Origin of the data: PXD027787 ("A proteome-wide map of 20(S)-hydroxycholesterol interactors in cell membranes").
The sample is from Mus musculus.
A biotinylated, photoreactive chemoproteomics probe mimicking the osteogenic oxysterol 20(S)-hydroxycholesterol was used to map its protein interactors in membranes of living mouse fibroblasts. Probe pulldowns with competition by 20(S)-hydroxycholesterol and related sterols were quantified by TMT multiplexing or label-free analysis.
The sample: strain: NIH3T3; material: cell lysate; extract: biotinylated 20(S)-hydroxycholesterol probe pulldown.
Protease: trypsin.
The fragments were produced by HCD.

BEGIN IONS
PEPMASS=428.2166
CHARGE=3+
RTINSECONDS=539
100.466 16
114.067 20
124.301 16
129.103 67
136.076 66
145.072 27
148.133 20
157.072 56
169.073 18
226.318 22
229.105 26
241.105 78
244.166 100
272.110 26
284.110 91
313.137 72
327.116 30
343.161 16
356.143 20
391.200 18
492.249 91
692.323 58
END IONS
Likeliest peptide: VKGEYDVTM[Oxidation]PK
Probability: 0.90
Elemental formula: C56H91N13O19S; Monoisotopic mass: 1281.6275 Da; Matched intensity: 42%; Backbone bonds with an ion: 4 of 10; Organism: Mus musculus; Residues whose order the peaks leave open: V1-D6, P10-K11
Fragment matches:
129.103: y1-18
136.076: Y immonium
244.166: y2
391.200: y3
492.249: y4
692.323: b6